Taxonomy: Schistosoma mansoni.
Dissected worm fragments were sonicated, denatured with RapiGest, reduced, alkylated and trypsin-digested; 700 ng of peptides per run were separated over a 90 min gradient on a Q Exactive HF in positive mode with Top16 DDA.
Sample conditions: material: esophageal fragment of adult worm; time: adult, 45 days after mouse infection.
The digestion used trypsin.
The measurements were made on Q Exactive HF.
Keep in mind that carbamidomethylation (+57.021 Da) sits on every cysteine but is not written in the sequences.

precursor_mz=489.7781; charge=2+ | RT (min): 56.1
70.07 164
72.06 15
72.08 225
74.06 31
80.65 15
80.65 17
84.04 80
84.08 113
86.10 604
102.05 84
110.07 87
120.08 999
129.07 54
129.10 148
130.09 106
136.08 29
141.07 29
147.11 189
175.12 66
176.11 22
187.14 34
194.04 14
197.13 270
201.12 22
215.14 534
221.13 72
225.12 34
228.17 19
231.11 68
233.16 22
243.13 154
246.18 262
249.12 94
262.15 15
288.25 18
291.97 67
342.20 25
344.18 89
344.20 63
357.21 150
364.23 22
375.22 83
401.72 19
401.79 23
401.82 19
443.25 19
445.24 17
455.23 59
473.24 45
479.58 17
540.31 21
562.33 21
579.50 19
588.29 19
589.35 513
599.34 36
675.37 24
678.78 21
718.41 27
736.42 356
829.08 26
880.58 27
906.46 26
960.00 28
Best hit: ELFTLEVK 0.99
Formula: C46H75N9O14; Theoretical neutral mass: 977.5433 Da; Share of listed intensity explained: 78%; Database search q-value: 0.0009; From protein: Nucleosome assembly protein (A0A5K4F8R8); Taxon: Schistosoma mansoni; Precursor neutral mass: 977.542 Da
Marked peaks:
  72.08 imm V
  74.06 imm T
  84.04 imm E-H2O
  84.08 imm K-NH3
  86.10 imm L/I
  102.05 a1
  120.08 imm F
  129.10 y1-H2O
  130.09 y1-NH3
  147.11 y1
  215.14 a2
  221.13 int FT-CO
  225.12 b2-H2O
  228.17 y2-H2O
  231.11 int FT-H2O
  243.13 b2
  246.18 y2
  249.12 int FT
  342.20 int LEV
  344.18 int TLE
  357.21 y3-H2O
  375.22 y3
  443.25 int TLEV
  473.24 b4-H2O
  589.35 y5
  718.41 y6-H2O
  736.42 y6